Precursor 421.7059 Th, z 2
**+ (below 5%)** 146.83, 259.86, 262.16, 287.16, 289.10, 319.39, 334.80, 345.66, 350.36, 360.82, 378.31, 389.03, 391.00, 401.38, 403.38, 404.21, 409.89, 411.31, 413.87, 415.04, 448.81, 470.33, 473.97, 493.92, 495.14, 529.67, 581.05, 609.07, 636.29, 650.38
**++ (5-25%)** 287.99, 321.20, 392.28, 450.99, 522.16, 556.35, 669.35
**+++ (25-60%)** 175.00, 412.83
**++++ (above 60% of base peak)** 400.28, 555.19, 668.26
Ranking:
1) [+43.0058]-MIYASSK (confidence 90%)
Modifications: carbamylation on the N-terminus
Matched intensity: 64%
Backbone bonds with an ion: 5 of 6
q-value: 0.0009
Measured neutral mass: 841.397 Da
Annotated peaks: 175.00 -> b1, 259.86 -> a2, 287.99 -> b2, 321.20 -> y3, 392.28 -> y4, 412.83 -> precursor-18^2, 450.99 -> b3, 522.16 -> b4, 555.19 -> y5, 556.35 -> y5 13C, 609.07 -> b5, 668.26 -> y6, 669.35 -> y6 13C

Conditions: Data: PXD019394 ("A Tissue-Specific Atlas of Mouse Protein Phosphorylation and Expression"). Source species: Mus musculus. Recorded for this sample: run type: fraction series; material: testis; extract: phosphopeptides, SCX-IMAC enrichment; fraction: 3. Protein digestion was performed with trypsin. Acquired on LTQ Orbitrap with CID. Expect fragment mass errors of up to 0.5 m/z.